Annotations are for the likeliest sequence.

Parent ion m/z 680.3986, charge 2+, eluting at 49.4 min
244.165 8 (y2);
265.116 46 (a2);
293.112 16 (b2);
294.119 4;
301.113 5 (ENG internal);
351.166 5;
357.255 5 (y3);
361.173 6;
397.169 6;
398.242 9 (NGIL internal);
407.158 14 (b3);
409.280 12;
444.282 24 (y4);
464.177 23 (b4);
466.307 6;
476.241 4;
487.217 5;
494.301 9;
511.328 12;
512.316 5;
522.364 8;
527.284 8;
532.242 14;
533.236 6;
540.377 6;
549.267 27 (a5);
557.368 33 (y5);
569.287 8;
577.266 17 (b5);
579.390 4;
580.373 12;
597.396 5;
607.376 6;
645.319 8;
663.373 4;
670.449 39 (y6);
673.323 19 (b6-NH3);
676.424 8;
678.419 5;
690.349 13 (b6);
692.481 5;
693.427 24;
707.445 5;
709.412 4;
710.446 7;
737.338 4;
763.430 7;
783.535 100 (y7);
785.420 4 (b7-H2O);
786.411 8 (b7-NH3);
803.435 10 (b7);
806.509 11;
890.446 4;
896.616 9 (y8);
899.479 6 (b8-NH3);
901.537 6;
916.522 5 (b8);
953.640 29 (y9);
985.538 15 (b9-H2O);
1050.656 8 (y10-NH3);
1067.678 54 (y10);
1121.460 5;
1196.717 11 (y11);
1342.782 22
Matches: {"YENGILLLSIPK": 0.99}
Modified residues: none
Chemical formula: C64H106N14O18
Explained intensity: 67%
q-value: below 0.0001
Protein match: Heat shock protein Hsp20 (Fjoh_4413, A5FBJ9)
Position in protein: 124-135
Species: Flavobacterium johnsoniae
Measured neutral mass: 1358.783 Da
Order not fixed by the main ion series: P11-K12

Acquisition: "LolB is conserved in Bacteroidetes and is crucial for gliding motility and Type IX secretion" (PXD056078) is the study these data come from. In terms of species, the sample is from Flavobacterium johnsoniae. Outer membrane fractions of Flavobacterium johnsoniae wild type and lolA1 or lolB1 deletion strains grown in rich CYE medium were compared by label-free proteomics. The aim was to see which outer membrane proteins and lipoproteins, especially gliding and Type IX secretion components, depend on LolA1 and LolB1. Proteolytic enzyme: trypsin. For these measurements the instrument was timsTOF Pro.